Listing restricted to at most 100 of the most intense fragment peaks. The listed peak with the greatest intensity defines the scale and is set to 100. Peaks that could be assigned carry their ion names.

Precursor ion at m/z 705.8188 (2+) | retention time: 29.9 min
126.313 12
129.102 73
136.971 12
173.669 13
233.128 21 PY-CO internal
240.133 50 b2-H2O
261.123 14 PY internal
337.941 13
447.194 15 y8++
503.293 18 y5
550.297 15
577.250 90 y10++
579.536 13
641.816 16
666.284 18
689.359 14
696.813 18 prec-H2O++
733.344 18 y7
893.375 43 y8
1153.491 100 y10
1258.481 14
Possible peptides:
1. EKPYC(cam)DDAVTGR - 90%
Modifications: carbamidomethylation on C5
Calculated mass: 1409.6245 Da
Error: -1.0 ppm
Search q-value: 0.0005
From protein: PLD phosphodiesterase domain-containing protein (BATR1942_18105, A0ABM5M324)
Protein's organism: Bacillus atrophaeus
Observed mass: 1409.623 Da

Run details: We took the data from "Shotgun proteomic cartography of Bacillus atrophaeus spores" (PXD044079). Organism: Bacillus atrophaeus ATCC 9372. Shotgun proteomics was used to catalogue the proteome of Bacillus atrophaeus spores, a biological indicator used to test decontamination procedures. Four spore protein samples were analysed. Digestion of the proteins employed trypsin. Acquired on Q Exactive HF.